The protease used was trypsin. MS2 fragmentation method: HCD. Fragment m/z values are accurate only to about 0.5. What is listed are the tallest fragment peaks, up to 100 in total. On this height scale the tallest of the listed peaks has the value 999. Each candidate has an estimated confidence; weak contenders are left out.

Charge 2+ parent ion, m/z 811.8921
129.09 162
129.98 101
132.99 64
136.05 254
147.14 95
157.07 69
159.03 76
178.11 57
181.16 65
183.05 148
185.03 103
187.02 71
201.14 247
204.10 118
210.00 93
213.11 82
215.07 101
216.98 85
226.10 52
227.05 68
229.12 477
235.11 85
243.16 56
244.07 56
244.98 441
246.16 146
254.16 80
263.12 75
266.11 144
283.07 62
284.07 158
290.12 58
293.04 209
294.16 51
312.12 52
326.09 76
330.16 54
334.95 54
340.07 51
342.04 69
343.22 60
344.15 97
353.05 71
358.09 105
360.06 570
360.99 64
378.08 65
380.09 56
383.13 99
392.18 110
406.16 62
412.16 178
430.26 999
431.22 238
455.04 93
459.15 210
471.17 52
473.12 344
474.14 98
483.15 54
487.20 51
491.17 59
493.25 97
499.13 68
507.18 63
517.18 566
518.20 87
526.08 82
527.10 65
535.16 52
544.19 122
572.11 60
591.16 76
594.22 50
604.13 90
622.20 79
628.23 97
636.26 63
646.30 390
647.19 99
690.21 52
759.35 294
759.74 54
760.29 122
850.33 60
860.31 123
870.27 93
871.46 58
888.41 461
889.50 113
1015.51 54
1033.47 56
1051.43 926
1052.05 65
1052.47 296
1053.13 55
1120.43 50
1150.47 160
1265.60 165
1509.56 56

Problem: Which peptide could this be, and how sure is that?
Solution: LDEDVYEIESPSVK
Confidence: almost certain, 99%

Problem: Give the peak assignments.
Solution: 129.09 (y1-H2O), 136.05 (immonium Y), 147.14 (y1), 201.14 (a2), 229.12 (b2), 246.16 (y2), 330.16 (a3), 340.07 (b3-H2O), 358.09 (b3), 412.16 (y4-H2O), 430.26 (y4), 431.22 (y4 iso1), 455.04 (b4-H2O), 473.12 (b4), 474.14 (b4 iso1), 517.18 (y5), 518.20 (y5 iso1), 544.19 (a5), 572.11 (b5), 628.23 (y6-H2O), 646.30 (y6), 647.19 (y6 iso1), 759.35 (y7), 888.41 (y8), 889.50 (y8 iso1), 1033.47 (y9-H2O), 1051.43 (y9), 1150.47 (y10), 1265.60 (y11), 1509.56 (y13)

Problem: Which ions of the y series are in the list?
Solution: y1, y2, y4, y5, y6, y7, y8, y9, y10, y11 and y13.

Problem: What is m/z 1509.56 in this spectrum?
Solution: The ion y13 accounts for m/z 1509.56: the last 13 residues (DEDVYEIESPSVK), charge 1+.

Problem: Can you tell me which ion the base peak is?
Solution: The peak at m/z 430.26 belongs to y4, i.e. the last 4 residues (PSVK), charge 1+.